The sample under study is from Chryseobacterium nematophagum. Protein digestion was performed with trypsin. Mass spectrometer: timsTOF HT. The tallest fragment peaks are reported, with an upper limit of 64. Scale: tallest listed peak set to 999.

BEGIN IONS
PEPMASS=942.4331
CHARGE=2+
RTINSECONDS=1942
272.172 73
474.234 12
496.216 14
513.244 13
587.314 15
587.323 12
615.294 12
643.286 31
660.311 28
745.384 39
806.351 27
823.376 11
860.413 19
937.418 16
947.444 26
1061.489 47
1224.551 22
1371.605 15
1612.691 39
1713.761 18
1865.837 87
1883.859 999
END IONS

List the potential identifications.
- LGGGNNFYNSDGTLSDPR (very strong, 99%)

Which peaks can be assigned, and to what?
1883.86 is p, 272.17 is y2, 1061.49 is y10, 745.38 is y7, 1612.69 is b16, 643.29 is b7-17, 660.31 is b7, 806.35 is b8-17, 947.44 is y9, 1224.55 is y11, 860.41 is y8, 1713.76 is y16, 937.42 is b9, 587.31 is y5, 496.22 is b6-17, 513.24 is b6, 474.23 is y4, 823.38 is b8